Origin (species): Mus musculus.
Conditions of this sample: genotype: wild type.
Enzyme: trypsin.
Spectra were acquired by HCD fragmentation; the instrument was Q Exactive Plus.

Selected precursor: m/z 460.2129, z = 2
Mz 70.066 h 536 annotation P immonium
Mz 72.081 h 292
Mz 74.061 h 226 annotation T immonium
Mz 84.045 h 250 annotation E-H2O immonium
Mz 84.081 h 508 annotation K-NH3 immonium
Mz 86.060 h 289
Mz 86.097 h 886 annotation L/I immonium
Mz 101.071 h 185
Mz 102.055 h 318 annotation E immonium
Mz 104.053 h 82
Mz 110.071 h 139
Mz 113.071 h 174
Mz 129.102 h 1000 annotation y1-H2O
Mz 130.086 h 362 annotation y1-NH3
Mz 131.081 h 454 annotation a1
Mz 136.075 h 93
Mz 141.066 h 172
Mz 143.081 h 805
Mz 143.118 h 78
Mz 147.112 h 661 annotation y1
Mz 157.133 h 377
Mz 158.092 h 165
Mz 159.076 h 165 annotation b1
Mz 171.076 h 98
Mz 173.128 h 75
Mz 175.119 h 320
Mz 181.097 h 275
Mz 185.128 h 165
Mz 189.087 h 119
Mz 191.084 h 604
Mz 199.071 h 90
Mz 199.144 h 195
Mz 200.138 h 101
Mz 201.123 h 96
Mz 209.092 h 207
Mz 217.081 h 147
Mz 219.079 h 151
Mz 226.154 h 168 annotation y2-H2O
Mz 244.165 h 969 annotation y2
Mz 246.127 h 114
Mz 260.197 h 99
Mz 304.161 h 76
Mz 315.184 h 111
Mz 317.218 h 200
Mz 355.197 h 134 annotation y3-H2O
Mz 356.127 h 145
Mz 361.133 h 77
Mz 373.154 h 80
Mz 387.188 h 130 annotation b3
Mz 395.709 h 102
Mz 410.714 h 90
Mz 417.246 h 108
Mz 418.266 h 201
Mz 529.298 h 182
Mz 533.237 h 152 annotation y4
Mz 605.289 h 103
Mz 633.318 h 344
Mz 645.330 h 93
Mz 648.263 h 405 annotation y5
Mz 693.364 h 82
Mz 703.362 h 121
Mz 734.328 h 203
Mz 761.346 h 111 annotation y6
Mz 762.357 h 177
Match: (+57.02)-TLDC(+57.02)EPK
Estimated confidence: strong
Modified residues: carbamidomethylation on the N-terminus and carbamidomethylation on C4
Formula: C37H62N10O15S
Theoretical neutral mass: 918.4117 Da
Error: -0.5 ppm
Backbone bonds with an ion: 5 of 6
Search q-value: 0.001
Observed mass: 918.411 Da
Order taken from the database: C4-E5